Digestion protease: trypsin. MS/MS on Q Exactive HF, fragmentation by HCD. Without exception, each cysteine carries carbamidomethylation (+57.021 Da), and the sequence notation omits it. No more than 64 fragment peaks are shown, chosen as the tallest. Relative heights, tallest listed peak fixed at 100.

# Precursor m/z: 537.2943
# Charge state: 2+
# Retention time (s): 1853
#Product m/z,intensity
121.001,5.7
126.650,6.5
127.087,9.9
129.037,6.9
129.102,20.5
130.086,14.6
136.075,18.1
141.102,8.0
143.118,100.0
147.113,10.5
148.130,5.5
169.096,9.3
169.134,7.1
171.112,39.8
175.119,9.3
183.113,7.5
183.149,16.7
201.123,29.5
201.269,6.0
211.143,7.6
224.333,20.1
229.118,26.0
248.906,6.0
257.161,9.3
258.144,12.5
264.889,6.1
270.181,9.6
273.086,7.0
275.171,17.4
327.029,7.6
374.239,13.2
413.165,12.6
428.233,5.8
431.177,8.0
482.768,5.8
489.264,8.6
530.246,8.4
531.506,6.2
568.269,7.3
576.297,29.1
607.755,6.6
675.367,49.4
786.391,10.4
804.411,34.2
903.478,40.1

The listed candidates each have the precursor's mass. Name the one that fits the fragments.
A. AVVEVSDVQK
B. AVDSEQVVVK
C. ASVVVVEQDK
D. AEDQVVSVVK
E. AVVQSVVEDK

A, AVVEVSDVQK. Matching the b and y ions to the spectrum gives 10 for A, 3 for B, 2 for C, 1 for D and 5 for E.

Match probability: 99%
Fragment annotation: 129.102 is y1-H2O+; 130.086 is y1-NH3+; 143.118 is a2+; 147.113 is y1+; 171.112 is b2+; 201.123 is VE-CO internal; 229.118 is VE internal; 257.161 is y2-H2O+; 258.144 is y2-NH3+; 270.181 is b3+; 275.171 is y2+; 374.239 is y3+; 431.177 is EVSD internal; 489.264 is y4+; 576.297 is y5+; 675.367 is y6+; 786.391 is y7-H2O+; 804.411 is y7+; 903.478 is y8+